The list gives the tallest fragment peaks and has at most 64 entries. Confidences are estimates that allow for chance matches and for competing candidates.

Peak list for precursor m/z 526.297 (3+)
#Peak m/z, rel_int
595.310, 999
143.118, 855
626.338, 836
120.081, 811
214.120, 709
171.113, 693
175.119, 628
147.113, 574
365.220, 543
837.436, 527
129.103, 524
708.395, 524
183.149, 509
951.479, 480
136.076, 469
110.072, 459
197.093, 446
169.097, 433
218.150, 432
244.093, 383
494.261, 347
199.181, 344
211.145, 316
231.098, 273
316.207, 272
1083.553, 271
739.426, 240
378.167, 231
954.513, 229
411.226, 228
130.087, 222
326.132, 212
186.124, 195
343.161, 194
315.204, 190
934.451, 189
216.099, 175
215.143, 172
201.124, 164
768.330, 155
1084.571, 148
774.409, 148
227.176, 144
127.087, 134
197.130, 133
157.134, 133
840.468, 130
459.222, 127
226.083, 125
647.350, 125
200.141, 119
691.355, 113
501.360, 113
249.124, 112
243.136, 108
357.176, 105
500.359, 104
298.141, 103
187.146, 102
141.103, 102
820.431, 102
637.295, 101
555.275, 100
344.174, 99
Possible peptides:
* AVLPLENTLGGSIHR, probability 99%
Mods: none
Calculated monoisotopic mass: 1575.8733 Da
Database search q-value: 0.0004
Observed mass: 1575.869 Da
Residues the ladder does not order: A1-V2, P4-L5, G10-H14
Ion assignments: 143.118 a2, 626.338 y6, 171.113 b2, 175.119 y1, 110.072 H immonium, 1083.553 y10, 739.426 y7, 954.513 y9, 840.468 y8, 647.350 y12 2+, 357.176 int. LEN, 555.275 int. PLENT

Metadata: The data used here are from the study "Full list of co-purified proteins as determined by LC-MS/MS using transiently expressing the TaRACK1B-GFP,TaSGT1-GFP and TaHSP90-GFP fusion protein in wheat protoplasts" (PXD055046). This sample is of Triticum aestivum origin. Enzyme used for proteolysis: trypsin. For these spectra the fragmentation method was HCD.